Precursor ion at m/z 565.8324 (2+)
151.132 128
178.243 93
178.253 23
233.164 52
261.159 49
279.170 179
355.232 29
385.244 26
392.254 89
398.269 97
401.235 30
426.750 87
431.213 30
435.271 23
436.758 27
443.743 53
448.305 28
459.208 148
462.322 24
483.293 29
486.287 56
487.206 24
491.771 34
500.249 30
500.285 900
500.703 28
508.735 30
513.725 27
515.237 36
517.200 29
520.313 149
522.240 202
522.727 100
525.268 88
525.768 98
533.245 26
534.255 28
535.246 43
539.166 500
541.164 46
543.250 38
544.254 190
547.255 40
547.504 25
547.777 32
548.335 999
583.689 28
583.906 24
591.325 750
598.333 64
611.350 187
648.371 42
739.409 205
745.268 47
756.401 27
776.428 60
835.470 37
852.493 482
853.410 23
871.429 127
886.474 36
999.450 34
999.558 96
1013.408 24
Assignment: ILQQQQLFL
Estimated confidence: moderate
Close rivals: LLQQQQLFL - very weak
Mass alone cannot separate the I and L versions.
Peak annotations, taking the likeliest candidate: 279.170 y2 | 392.254 y3 | 520.313 y4 | 648.371 y5 | 776.428 y6 | 355.232 b3 | 483.293 b4 | 611.350 b5 | 739.409 b6 | 852.493 b7 | 999.558 b8 | 261.159 y2-H2O | 835.470 b7-NH3

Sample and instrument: The sample was prepared from Homo sapiens. Immunopeptidome study searching for HLA class I ligands derived from upstream open reading frames (uORFs) in malignant and benign tissues to find tumor-associated antigens. This deposit holds only benign CD34-enriched hematopoietic progenitor cells from five donors, each measured in 3 to 5 technical replicate injections. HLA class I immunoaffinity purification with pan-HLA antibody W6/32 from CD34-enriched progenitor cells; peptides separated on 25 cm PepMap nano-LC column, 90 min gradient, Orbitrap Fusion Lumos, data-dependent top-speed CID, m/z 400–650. Experimental condition: material: CD34-enriched hematopoietic progenitor cells from mobilized blood; clinical group: benign (no hematological malignancy); extract: HLA class I peptides (W6/32 immunoaffinity); method: nano-LC-MS/MS, Orbitrap Fusion Lumos, CID, positive. The experiment did not involve protease digestion of the sample. Fragmentation technique: CID.